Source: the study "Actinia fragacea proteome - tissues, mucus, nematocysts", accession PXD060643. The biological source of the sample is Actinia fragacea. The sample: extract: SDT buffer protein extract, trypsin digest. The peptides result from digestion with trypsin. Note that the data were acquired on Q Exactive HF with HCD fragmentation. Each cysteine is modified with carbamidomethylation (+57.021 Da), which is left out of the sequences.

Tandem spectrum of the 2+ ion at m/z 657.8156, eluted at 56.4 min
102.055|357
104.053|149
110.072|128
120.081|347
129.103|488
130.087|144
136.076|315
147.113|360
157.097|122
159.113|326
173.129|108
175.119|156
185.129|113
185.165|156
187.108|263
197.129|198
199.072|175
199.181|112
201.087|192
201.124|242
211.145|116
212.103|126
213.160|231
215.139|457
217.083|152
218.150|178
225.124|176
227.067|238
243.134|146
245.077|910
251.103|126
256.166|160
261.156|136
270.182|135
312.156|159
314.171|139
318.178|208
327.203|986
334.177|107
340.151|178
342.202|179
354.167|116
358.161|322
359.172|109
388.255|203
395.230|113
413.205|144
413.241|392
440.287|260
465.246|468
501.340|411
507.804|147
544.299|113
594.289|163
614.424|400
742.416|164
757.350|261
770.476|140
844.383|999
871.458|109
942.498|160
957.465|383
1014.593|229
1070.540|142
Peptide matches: {"EDLLSYEFGNK": "99%"}
Modifications: none; Elemental formula: C59H87N13O21; Calculated mass: 1313.6139 Da; Matched intensity: 42%; Bond coverage: 9 of 10; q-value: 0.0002; From protein: Uncharacterized protein LOC116293369 (LOC116293369, A0A6P8HJT9); Location: 98-108; Residues whose order the peaks leave open: E1-D2
Fragment ions: 102.055 a1 | 120.081 immonium F | 129.103 y1-H2O | 130.087 y1-NH3 | 136.076 immonium Y | 147.113 y1 | 217.083 a2 | 227.067 b2-H2O | 245.077 b2 | 261.156 y2 | 318.178 y3 | 340.151 b3-H2O | 342.202 int(DLL) | 358.161 b3 | 465.246 y4 | 594.289 y5 | 757.350 y6 | 844.383 y7 | 957.465 y8